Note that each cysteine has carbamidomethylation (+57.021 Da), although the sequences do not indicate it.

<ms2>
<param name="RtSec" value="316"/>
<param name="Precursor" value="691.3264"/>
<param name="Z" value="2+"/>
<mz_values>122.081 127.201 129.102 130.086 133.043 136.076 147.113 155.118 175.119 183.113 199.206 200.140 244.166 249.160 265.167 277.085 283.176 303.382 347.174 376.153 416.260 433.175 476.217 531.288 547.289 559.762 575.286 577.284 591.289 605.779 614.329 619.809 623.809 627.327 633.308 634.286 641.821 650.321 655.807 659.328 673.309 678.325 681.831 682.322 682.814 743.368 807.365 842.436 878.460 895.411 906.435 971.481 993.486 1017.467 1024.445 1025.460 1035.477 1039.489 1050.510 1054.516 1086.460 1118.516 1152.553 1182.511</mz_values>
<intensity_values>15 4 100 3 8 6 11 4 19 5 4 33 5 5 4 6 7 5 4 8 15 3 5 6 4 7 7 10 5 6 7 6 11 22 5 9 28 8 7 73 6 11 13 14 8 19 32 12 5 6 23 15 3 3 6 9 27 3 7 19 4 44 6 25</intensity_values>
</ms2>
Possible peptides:
  AKM(+15.99)EVEM(+15.99)DQIR - confident, 99%
Mods: oxidation on M3 and oxidation on M7
Formula: C55H96N16O21S2
Calculated mass: 1380.6377 Da
Precursor error: +0.4 ppm
Residues whose order the peaks leave open: Q9-I10
Annotation:
mz,ion
175.119,y1
416.260,y3
531.288,y4
678.325,y5
807.365,y6
906.435,y7
1035.477,y8
1182.511,y9
655.807,y10^2+
200.140,b2
347.174,b3
476.217,b4
575.286,b5
614.329,y5-CH4SO
743.368,y6-CH4SO
842.436,y7-CH4SO
971.481,y8-CH4SO
1017.467,y8-H2O
1118.516,y9-CH4SO
623.809,y10-CH4SO^2+
183.113,b2-NH3
283.176,b3-CH4SO
547.289,a5
659.328,parent-CH4SO^2+
682.322,parent-H2O^2+
682.814,parent-NH3^2+
376.153,internal M(+15.99)EV

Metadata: Protease: trypsin. Precursor fragmentation: HCD.